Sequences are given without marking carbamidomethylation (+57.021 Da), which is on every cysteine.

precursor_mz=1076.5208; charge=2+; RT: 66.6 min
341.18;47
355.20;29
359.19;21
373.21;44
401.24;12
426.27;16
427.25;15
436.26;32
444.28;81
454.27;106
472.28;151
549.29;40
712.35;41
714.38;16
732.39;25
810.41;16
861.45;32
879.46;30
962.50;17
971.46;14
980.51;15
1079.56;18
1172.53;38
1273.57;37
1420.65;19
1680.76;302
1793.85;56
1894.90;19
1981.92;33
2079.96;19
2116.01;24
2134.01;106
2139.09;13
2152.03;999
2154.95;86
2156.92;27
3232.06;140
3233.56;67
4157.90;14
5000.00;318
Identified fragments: [(549.29, "y5+"), (712.35, "y6+ +Y"), (971.46, "y8+ +CV"), (1172.53, "y10+ +SN"), (1273.57, "y11+ +T"), (1420.65, "y12+ +F"), (1680.76, "y14+ +PY"), (1793.85, "y15+ +I"), (1894.90, "y16+ +T"), (1981.92, "y17+ +S"), (359.19, "b4+"), (472.28, "b5+ +I"), (732.39, "b7+ +PY"), (879.46, "b8+ +F"), (980.51, "b9+ +T"), (341.18, "b4-H2O+"), (454.27, "b5-H2O+"), (714.38, "b7-H2O+"), (861.45, "b8-H2O+"), (962.50, "b9-H2O+"), (444.28, "a5+"), (2152.03, "prec+"), (373.21, "int(ASTI)")]
Proposed sequence: VASTIPYFTSNCVYSSIDK [99%]
Error: +3.5 ppm
Intensity explained: 70%
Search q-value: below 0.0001
Order not shown by the fragments: V1-A2, P6-Y7, S10-N11, C12-V13, S15-K19

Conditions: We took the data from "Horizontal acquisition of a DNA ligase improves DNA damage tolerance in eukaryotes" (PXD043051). The material is from Adineta vaga. Digestion was done with trypsin. Spectra from timsTOF Pro.